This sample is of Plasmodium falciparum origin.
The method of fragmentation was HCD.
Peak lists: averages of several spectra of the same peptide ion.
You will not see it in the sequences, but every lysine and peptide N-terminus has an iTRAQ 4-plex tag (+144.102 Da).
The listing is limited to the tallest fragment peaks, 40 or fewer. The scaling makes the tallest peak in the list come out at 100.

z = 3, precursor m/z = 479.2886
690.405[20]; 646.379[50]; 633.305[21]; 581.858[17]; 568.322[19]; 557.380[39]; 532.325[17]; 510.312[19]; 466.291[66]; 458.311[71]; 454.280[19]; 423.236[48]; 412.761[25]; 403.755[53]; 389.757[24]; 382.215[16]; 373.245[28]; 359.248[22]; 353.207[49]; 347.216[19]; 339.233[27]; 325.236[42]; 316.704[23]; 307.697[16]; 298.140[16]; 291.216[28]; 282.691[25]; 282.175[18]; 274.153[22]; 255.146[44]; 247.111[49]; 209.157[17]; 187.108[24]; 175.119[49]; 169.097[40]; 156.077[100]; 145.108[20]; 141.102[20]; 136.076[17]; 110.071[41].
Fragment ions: y1 at 175.119; y7 2+ at 532.325; y8 2+ at 581.858; b1 at 274.153; b6 2+ at 510.312; a3 at 458.311; tag ion at 145.108
Sequences that fit:
- EVINFKIER - 99%
Mods: only the fixed ones | Formula: C60[13C]6H110N16[15N]2O17 | Monoisotopic mass: 1434.8438 Da | Matched intensity: 17% | Bond coverage: 4 of 8 | Order taken from the database: I3-K6, I7-E8